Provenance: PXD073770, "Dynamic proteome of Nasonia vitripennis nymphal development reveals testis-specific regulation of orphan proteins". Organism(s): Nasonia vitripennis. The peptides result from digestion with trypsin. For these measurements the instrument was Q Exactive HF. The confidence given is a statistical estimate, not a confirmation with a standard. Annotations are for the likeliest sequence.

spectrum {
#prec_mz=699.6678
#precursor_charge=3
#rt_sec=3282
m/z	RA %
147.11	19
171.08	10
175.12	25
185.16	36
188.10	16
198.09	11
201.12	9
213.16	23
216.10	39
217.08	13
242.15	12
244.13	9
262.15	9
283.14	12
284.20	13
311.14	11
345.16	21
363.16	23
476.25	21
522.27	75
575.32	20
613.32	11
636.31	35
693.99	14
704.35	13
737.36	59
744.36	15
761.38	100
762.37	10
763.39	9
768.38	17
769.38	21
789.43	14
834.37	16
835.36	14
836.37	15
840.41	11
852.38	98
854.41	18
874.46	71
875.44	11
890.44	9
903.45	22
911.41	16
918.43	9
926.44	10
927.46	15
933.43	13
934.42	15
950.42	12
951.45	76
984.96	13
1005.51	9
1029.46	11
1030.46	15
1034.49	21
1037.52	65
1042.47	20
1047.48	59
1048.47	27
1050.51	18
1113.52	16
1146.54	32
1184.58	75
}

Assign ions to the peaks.
y1: 175.12
SE internal: 217.08
IQ internal: 242.15
b2: 244.13
y2: 262.15
y4: 522.27
b5: 613.32
y5: 636.31
prec-NH3^3+: 693.99
y6: 737.36
b6: 744.36
y7-H2O: 834.37
y7-NH3: 835.36
y7: 852.38
a8: 890.44
b8: 918.43
y8-H2O: 933.43
y8-NH3: 934.42
y8: 951.45
b9-H2O: 1029.46
b9-NH3: 1030.46
b9: 1047.48
y9: 1050.51
b10: 1146.54

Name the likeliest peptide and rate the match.
DKIQQMSSEVVDTNPYSR 99%
Further peaks fit a co-eluting peptide: NTFYLGEVGNASK (2+, m/z 700.35): y1 147.11, b2 216.10, b3 363.16, y5 476.25, y6 575.32, y7 704.35, y8 761.38, y9 874.46, y10 1037.52